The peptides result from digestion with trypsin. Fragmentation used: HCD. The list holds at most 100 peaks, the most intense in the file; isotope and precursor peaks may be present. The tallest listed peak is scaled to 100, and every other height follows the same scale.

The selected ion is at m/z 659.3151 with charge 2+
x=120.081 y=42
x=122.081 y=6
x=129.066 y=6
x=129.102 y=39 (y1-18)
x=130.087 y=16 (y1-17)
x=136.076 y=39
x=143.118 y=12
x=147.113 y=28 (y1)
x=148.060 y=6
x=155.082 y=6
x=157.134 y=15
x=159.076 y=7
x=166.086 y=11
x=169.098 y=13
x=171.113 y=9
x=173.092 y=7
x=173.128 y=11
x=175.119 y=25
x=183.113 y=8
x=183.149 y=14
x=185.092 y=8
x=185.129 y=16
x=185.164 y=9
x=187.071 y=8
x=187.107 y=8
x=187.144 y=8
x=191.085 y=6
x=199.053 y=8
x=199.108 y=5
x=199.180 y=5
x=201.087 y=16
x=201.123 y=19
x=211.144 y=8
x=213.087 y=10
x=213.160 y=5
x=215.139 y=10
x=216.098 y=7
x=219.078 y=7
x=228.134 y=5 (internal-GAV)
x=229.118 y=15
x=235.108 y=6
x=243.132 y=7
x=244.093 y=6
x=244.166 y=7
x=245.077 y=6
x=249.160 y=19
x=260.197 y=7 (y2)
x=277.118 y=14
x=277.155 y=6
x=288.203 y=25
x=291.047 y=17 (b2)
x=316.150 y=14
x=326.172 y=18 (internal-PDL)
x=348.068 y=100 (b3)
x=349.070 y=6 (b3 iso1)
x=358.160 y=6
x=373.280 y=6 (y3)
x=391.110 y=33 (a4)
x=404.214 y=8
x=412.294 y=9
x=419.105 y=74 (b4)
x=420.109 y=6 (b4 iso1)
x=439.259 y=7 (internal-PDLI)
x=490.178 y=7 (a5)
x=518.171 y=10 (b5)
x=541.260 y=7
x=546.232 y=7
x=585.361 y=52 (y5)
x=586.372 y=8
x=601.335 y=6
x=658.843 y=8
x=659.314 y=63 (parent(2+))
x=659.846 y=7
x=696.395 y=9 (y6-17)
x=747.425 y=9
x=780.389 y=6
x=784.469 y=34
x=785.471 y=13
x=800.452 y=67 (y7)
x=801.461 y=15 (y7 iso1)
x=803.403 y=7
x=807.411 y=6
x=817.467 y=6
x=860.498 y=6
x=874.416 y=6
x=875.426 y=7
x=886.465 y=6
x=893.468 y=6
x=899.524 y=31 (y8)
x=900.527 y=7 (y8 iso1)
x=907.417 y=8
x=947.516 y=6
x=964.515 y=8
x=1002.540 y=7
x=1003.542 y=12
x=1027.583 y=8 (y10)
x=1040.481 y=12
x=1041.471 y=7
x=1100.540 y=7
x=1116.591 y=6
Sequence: C[Pyro-carbamidomethyl]M[Oxidation]GAVSQPDLIK, 90%
Modified residues: cyclised carbamidomethylation on C1 and oxidation on M2 | Theoretical neutral mass: 1316.6105 Da | Share of listed intensity explained: 45% | Bond coverage: 8 of 11